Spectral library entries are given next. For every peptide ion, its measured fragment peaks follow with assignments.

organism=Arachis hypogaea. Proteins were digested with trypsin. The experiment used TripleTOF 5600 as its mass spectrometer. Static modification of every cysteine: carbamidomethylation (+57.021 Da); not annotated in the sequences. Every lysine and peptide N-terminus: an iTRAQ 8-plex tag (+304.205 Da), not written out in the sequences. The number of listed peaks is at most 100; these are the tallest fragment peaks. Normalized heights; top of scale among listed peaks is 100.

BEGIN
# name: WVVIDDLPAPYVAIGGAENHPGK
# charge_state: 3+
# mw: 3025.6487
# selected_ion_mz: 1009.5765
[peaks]
1995.135  4 [y17]
1713.938  11 [y14]
1453.834  8 [y12]
1354.790  14
1354.759  13
1354.719  6 [y11]
1314.819  8
1313.830  7
1313.785  30
1313.753  24 [b9]
1313.722  4
1313.695  7
1284.721  5
1283.767  11
1283.740  4
1283.697  4 [y10]
1242.715  5 [b8]
1170.691  12
1170.654  28
1170.607  17 [y9]
1146.713  15
1145.681  52
1145.654  38 [b7]
1144.724  4
1117.681  6
1113.606  9 [y8]
1055.602  6
1032.629  11
1032.589  91
1032.572  6 [b6]
1032.556  22
967.529  4 [y6-H2O]
917.547  19 [b5]
917.526  4
856.529  9
821.431  5
802.536  16
802.501  9 [b4]
750.354  5
742.454  6 [y4]
689.449  44
689.423  41 [b3]
661.443  6 [a3]
651.327  6
606.385  16
605.417  40
605.394  100 [y3]
599.318  4 [PAPYVA internal]
590.378  38
590.357  31 [b2]
573.340  4
566.233  6
562.371  7 [a2]
562.353  4
549.203  4
544.324  4
528.279  6 [PAPYV internal]
508.348  8
508.334  8 [y2]
491.293  66 [b1]
463.299  10 [a1]
461.301  4
451.318  18 [y1]
443.218  8 [VIDD internal]
432.246  5
431.229  21 [APYV internal]
429.220  10
403.237  6
397.178  4
385.220  4
383.194  5
369.195  5
360.191  27 [PYV internal]
344.146  14 [IDD internal]
332.190  5
328.185  4 [VID internal]
305.209  12
286.156  5
266.149  5 [PAP internal]
261.120  40
259.105  5
258.125  7
233.126  42
229.113  10
223.197  4
221.194  5
219.194  9
219.184  9
205.187  7
203.180  8
201.179  21
169.093  10
163.109  4
147.107  6
145.107  6
145.093  5
143.100  11
141.099  12
136.073  6 [Y immonium]
110.067  8
END
Probability: 0.99

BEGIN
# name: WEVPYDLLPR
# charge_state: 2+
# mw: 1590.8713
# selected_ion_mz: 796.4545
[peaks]
1921.953  2
1591.906  100
1589.876  4
1479.758  3
1447.842  2
1444.769  2
1337.751  3
1336.717  3
1320.730  2 [b8]
1287.781  3
1287.737  12
1287.699  17
1287.637  3
1208.666  2
1199.682  5
1113.610  2
1101.652  2
1101.618  7
1095.600  3
1094.563  7 [b6]
1086.611  3
1086.575  4
1083.626  2
1048.616  3
1048.545  3
973.589  4
972.588  3
972.562  3 [y8]
971.558  2
966.480  2
945.527  2
874.530  4
873.540  2
873.502  6
873.480  6 [y7]
873.449  3
863.487  2
854.478  2
851.470  2
808.437  2
752.398  2
719.421  7
719.386  4
715.439  3
709.406  4
691.394  2 [a3]
663.331  3
627.320  2
620.356  2
620.331  13 [b2]
613.378  7 [y5]
608.336  4
606.328  3
604.329  2
596.353  3
592.343  3 [a2]
588.317  2
567.365  3
552.294  2
538.338  3
535.299  2
532.324  2
508.346  2
499.359  4
498.340  42 [y4]
497.240  3
491.294  8 [b1]
489.239  3
451.321  11
420.246  2
419.259  2
402.140  2
392.243  2
392.145  3
381.179  2
376.153  2
342.148  2
341.138  2
305.203  7
272.172  7 [y2]
259.089  13
257.087  7
255.140  7
255.082  20
221.192  3
219.189  8
205.187  3
203.179  3
201.177  10
191.101  2
175.114  4
160.081  3
159.096  4
147.104  4
143.101  3
143.092  2
141.091  5
138.035  2
136.071  4
110.067  3
END
Probability: 0.99

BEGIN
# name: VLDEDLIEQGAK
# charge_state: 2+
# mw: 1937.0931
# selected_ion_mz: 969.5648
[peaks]
1938.141  100
1920.063  8
1488.804  2
1422.828  2
1421.768  4 [y10]
1417.821  2
1388.795  3
1387.750  3
1359.752  2 [b9]
1306.736  8 [y9]
1302.668  2
1288.732  2 [y9-H2O]
1281.692  3
1232.711  2
1232.653  2
1231.689  4 [b8]
1219.692  3
1180.660  3
1179.688  2
1177.716  3
1167.611  2
1105.616  3
1102.654  9 [b7]
1062.671  4 [y7]
1018.556  2
989.559  7 [b6]
989.516  2
976.559  2
949.594  3
927.477  2
878.529  3
877.456  4
876.503  3
876.472  3 [b5]
876.439  3
865.997  3
865.391  2
837.472  4
836.503  3 [y5]
836.437  2
804.487  8
759.454  3
721.384  2
714.331  2
695.368  3
690.442  2
632.429  2
632.387  11
618.333  2
579.393  4 [y3]
579.367  2
576.359  3
548.357  3
522.362  2 [y2]
517.370  6 [b2]
489.358  3
487.203  3
457.225  2
451.319  10 [y1]
418.288  2
405.265  3
404.280  14 [b1]
388.144  5
376.276  3
376.246  2
373.223  6
369.209  4
366.207  3
323.221  2
305.210  8
304.217  4
287.195  5
283.185  6
276.166  3
259.086  3
254.149  2
251.139  3
233.129  2
231.137  2
219.189  10
204.090  3
203.180  3
202.178  2
201.179  9
189.094  2
188.141  2
188.107  4
183.125  4
181.115  4
175.113  3
166.099  2
165.111  5
163.106  6
163.093  3
160.085  3
147.106  6
145.100  5
143.095  5
141.096  4
141.085  3
END
Probability: 0.99

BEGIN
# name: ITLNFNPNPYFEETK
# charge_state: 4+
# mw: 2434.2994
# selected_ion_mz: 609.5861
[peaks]
1218.681  13 [b8]
1217.666  8
1217.651  10 [y7]
1201.699  8
1201.651  16 [b8-NH3]
1199.633  6 [y7-H2O]
1103.645  8
1008.614  11
1007.630  10
1007.595  34 [b6]
1007.563  15
990.558  11 [b6-NH3]
979.583  6 [a6]
957.542  11
957.507  11 [y5]
941.565  6
941.535  9
939.524  7 [y5-H2O]
910.585  9
893.561  19
893.548  12 [b5]
893.521  17
865.547  8 [a5]
810.480  10
810.451  11 [y4]
810.430  11
792.452  8 [y4-H2O]
774.440  6
747.492  12
746.524  11
746.502  22
746.474  92 [b4]
681.417  21 [y3]
681.393  9
663.404  10 [y3-H2O]
645.404  6
632.443  20
632.423  34 [b3]
614.420  18 [b3-H2O]
604.444  6 [a3]
591.299  6
573.278  7
552.368  64
552.366  8 [y2]
537.248  7
532.344  20
528.250  6
519.349  53 [b2]
519.327  16
517.296  7
501.333  64 [b2-H2O]
475.334  11
475.311  16
455.197  10
452.310  6
451.317  79 [y1]
444.226  9
427.204  9
420.236  7
419.309  9
419.262  16
419.246  19
418.296  100 [b1]
390.298  13 [a1]
359.139  6
329.180  9 [TLN internal]
305.211  43 [tag ion]
305.203  16
304.227  11
292.093  14
283.146  10
277.114  12
262.117  20
261.122  33
249.122  13
241.081  9
234.128  21
233.128  64
223.204  10
221.191  11
219.192  48
217.095  10
215.120  8
213.087  10
212.101  66
205.190  9
203.182  19
201.181  68
195.073  25
187.144  9
184.107  20
167.080  27
147.107  20
145.101  25
143.099  28
141.096  22
136.072  31
110.068  14
103.052  9
102.052  10
END
Probability: 0.99

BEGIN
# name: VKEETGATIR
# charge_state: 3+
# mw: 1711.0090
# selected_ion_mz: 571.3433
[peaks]
1712.018  100 [parent]
1694.010  4
1566.915  7
1547.913  4
1493.822  12
1493.789  8
1408.811  9
1407.862  3
1407.849  13
1407.788  23 [b8-NH3]
1390.792  4
1324.757  3
1308.731  12 [y9]
1263.751  3
1250.753  2
1246.722  3
1189.628  3
1187.684  3
1103.654  7
1103.623  6
1103.581  3
1094.656  6 [b4]
1090.609  4
1088.566  3
1086.594  3
1004.595  2
1004.553  7
987.513  4
965.631  4 [b3]
937.614  3 [a3]
887.435  4
876.462  9
876.430  6 [y8]
859.453  3
858.416  3 [y8-H2O]
836.570  4 [b2]
786.981  3
785.474  4
776.457  6
747.442  10
730.382  5 [y7-NH3]
712.927  3 [b8(2+)]
703.912  3 [b8-H2O(2+)]
679.434  2
659.869  4
648.391  3
632.356  3
626.872  4 [b6(2+)]
618.366  15 [y6]
618.341  5
601.343  3
589.371  3
573.308  4
562.354  3
556.972  3
517.315  8 [y5]
517.300  4
461.311  3
461.291  2
451.319  6
433.265  4
424.182  3
404.288  9 [b1]
404.273  19
392.251  2
376.290  3 [a1]
376.262  4
372.225  4 [y3-NH3]
362.227  4
342.161  3
323.222  5
313.146  3
305.206  14
305.192  6
304.219  5
223.196  4
219.189  15
205.184  6
203.179  15
201.176  42
188.146  4
187.140  7
176.113  5
175.112  20
165.111  5
163.106  6
163.094  5
161.103  6
159.098  6
158.083  8
157.096  3
147.102  9
145.104  6
145.092  9
143.095  16
141.087  12
138.031  5
136.070  7
132.068  4
110.065  12
END
Probability: 0.99

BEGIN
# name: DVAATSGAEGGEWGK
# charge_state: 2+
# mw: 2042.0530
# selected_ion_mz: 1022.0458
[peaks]
2043.031  100
2041.896  20
1454.790  5
1454.741  5
1282.661  9
1281.698  5
1229.625  4
1226.726  3
1194.615  5 [y9]
1005.574  11
914.000  5
911.954  3
906.471  4 [b7]
845.456  3
825.460  4
823.474  3 [y4]
805.404  7
805.348  3
735.457  14
734.491  7
719.342  3
694.445  5
661.362  7
633.296  5
590.345  9 [b3]
573.255  6
520.320  3
519.305  14 [b2]
516.214  14
508.344  31 [y2]
498.223  5
488.223  9
470.196  5
453.179  7
451.327  7 [y1]
450.323  6
420.237  28 [b1]
419.233  6
406.258  9
403.125  10
387.265  8
305.203  7
219.190  14
201.182  16
159.095  5
147.106  7
145.098  7
143.095  12
141.089  9
END
Probability: 0.99